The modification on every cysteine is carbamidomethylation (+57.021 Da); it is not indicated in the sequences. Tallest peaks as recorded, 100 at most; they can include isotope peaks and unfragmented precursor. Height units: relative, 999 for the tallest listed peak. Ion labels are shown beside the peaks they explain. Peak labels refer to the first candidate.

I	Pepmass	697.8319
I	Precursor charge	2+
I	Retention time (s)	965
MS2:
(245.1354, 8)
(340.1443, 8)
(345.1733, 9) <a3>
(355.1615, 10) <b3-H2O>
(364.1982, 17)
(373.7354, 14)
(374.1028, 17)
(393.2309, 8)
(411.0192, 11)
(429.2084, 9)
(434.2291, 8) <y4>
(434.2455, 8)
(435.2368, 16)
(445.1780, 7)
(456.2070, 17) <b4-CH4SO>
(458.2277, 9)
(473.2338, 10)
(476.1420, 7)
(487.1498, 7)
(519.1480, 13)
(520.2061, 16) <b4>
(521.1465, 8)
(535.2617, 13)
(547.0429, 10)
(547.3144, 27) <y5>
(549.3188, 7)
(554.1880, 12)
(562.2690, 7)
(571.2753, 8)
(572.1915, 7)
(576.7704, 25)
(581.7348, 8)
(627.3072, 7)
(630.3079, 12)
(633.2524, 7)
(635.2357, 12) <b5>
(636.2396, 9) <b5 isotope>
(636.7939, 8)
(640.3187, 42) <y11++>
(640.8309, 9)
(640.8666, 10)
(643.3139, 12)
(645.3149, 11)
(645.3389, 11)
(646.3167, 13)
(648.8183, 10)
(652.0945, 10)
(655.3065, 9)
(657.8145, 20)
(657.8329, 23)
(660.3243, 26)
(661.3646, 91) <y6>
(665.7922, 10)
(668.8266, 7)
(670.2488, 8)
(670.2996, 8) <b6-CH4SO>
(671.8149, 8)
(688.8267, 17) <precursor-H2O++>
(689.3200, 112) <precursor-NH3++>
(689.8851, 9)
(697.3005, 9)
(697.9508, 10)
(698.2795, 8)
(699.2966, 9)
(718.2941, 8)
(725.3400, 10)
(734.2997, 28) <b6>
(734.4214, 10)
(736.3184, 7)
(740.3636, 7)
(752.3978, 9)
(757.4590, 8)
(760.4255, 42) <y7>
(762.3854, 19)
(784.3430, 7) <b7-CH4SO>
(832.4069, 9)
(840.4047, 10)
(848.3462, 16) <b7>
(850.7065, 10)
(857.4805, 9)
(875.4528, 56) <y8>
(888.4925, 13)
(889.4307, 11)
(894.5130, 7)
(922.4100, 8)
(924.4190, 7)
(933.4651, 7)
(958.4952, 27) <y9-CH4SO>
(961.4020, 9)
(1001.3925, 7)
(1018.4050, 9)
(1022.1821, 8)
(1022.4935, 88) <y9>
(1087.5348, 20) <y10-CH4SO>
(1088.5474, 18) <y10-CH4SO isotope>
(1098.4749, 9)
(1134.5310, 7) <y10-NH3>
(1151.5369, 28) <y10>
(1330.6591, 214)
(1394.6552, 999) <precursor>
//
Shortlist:
1) DKEM[Oxidation]DVNIASTR, probability 99%
Chemical formula: C55H95N17O23S; Monoisotopic mass: 1393.6507 Da; Precursor error: -1.1 ppm; Intensity explained: 64%; Precursor neutral mass: 1393.649 Da

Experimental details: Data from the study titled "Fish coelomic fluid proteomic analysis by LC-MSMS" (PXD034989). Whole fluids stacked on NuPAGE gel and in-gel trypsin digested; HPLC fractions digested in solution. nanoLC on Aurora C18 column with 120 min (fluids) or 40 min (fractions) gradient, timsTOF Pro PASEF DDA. Proteolysis: trypsin. Analysis was carried out on timsTOF Pro.